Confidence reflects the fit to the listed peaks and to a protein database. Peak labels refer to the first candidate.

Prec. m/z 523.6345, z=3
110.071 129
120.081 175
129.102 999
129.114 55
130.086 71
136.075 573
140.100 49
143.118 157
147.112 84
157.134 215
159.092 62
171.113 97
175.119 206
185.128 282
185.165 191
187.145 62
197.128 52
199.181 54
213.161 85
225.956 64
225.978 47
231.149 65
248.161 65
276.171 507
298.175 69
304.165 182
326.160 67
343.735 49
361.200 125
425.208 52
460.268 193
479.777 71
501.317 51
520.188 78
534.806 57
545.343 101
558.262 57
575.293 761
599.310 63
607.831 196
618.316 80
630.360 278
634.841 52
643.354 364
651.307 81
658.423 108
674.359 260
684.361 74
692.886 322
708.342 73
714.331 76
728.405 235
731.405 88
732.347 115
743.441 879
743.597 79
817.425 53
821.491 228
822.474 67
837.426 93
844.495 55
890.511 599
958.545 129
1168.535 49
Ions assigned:
175.119 → y1
545.343 → y5
658.423 → y6
821.491 → y7
958.545 → y8
479.777 → y8(2+)
607.831 → y11(2+)
643.354 → y12(2+)
692.886 → y13(2+)
728.405 → y14(2+)
185.128 → b2
534.806 → y9-18(2+)
634.841 → y12-17(2+)
157.134 → a2
110.071 → H immonium
129.114 → R immonium
136.075 → Y immonium
Candidates, best first:
#1 IAVAGAQHYLSAVLR (0.99)
Modified residues: none | Molecular formula: C71H117N21O19 | Calculated monoisotopic mass: 1567.8835 Da | Precursor mass error: -1.1 ppm | Explained intensity: 30% | Bond coverage: 9 of 14 | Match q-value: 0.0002 | Residues whose order the peaks leave open: G5-Q7, S11-L14
Further peaks fit a co-eluting peptide: VLTSDTDYVDVWR, charge 3, m/z 523.59; its peaks: b2 213.161, y2 361.200, y3 460.268, y4 575.293, y5 674.359, y6 837.426

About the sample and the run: The material is from Scophthalmus maximus. The sample: material: liver lipid droplets; time: 48 hours post-injection; treatment: PBS injection (control). Digestion was done with trypsin. Instrument: Q Exactive HF; fragmentation: HCD.